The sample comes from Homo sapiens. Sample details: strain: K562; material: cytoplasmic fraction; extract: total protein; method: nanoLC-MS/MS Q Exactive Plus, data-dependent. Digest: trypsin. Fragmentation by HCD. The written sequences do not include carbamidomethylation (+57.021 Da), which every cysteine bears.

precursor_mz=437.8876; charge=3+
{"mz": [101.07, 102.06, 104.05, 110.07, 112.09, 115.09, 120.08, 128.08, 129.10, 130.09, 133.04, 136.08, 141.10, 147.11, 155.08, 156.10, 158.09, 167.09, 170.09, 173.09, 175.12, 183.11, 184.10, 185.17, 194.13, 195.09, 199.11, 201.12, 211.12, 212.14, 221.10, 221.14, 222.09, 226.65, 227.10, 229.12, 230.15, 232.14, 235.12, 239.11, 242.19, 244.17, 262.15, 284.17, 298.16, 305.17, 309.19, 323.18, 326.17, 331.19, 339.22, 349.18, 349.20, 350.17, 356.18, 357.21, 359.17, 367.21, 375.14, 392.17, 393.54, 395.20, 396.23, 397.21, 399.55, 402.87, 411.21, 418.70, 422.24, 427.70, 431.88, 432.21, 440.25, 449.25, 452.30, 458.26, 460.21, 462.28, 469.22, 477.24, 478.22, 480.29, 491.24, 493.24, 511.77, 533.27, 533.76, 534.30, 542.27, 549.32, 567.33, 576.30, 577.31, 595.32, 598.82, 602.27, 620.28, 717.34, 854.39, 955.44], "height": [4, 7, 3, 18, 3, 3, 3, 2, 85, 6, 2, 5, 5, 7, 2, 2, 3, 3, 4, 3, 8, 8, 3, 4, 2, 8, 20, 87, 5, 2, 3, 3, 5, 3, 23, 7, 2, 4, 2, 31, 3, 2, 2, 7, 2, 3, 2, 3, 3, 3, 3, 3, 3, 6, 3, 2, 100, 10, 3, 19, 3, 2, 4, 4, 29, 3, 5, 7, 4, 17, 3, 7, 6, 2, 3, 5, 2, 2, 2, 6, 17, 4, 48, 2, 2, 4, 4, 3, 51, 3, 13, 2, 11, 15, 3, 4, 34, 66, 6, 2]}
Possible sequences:
1. DLKTHPEVCGR (99%)
Theoretical neutral mass: 1310.6401 Da; Precursor mass error: +0.6 ppm; Intensity explained: 75%; Bond coverage: 10 of 10; Protein: TRAF-type zinc finger domain-containing protein 1 (TRAFD1, O14545); Measured neutral mass: 1310.641 Da; Residues the ladder does not order: none
Peak labels:
  359.17 y6(2+)
  201.12 a2
  717.34 y6
  542.27 y9(2+)
  491.24 y4
  620.28 y5
  239.11 internal TH
  399.55 y10(3+)
  227.10 internal PE
  199.11 internal PE-CO
  392.17 y3
  110.07 immonium H
  478.22 y8(2+)
  427.70 y7(2+)
  595.32 b5
  567.33 a5
  577.31 b5-H2O
  367.21 internal KTH
  175.12 y1
  102.06 immonium E
  418.70 y7-H2O(2+)
  229.12 b2
  432.21 p-NH3(3+)
  350.17 y6-H2O(2+)
  854.39 y7
  440.25 b4-H2O
  411.21 b7(2+)
  458.26 b4
  211.12 internal TH-CO
  232.14 y2
  480.29 internal LKTH
  533.76 y9-NH3(2+)
  602.27 y5-H2O
  533.27 y9-H2O(2+)
  326.17 internal PEV
  242.19 internal LK
  158.09 y1-NH3
  431.88 p-H2O(3+)
  221.10 internal TH-H2O
  375.14 y3-NH3
  598.82 y10(2+)
  112.09 immonium R-NH3
  357.21 b3
  298.16 b5(2+)
  235.12 internal HP
  955.44 y8
  469.22 y8-H2O(2+)
  230.15 internal KT
  212.14 internal KT-H2O
  133.04 immonium C(cam)